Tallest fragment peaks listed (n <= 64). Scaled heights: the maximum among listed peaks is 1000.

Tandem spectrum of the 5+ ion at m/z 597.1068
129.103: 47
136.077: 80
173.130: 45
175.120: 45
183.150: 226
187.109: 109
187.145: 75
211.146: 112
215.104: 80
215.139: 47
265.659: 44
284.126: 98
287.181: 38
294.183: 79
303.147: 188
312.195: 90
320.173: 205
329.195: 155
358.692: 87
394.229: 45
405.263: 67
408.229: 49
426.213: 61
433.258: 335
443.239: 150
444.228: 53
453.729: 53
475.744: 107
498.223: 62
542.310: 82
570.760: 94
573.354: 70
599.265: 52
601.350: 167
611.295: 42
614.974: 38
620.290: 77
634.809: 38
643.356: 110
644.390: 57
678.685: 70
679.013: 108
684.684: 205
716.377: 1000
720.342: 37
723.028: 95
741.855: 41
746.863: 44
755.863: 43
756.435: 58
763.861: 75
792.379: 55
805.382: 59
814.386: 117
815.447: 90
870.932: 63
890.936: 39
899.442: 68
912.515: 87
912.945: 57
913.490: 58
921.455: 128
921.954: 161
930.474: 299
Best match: YRIPADVDPLTITSSLSSDGVLTVNGPR, carrying a calcium ion in place of two protons (+37.947 Da) at an undetermined site
Probability correct: 0.90
Lower-ranked matches: n/a
Measured neutral mass: 2980.498 Da
Annotation:
175.120 y1
329.195 y3
443.239 y4
542.310 y5
643.356 y6
756.435 y7
620.290 y12²⁺
720.342 y14²⁺
763.861 y15²⁺
814.386 y16²⁺
870.932 y17²⁺
921.455 y18²⁺
320.173 b2
433.258 b3
265.659 b4²⁺
601.350 b5
716.377 b6
358.692 b6²⁺
815.447 b7
408.229 b7²⁺
930.474 b8
426.213 y4-NH3
805.382 y16-H2O²⁺
912.945 y18-NH3²⁺
303.147 b2-NH3
405.263 a3
573.354 a5
183.150 int(IP-CO)
187.109 int(DV-CO)
187.145 int(LT-CO)
211.146 int(IP)
215.104 int(DV)
215.139 int(LT)
284.126 int(PAD)
294.183 int(PLT-H2O)
312.195 int(PLT)
498.223 int(PADVD)
136.077 Imm-Y
921.954 y18²⁺ 13C

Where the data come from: Taxon: Homo sapiens. Lens regions homogenized and split into water-soluble, urea-soluble and urea-insoluble fractions; reduced, alkylated, trypsin-digested, STAGE-tip cleaned; nanoLC C18 90-min gradient, Q Exactive Plus, data-dependent HCD MS/MS. Protease: trypsin. Fragmentation used: HCD.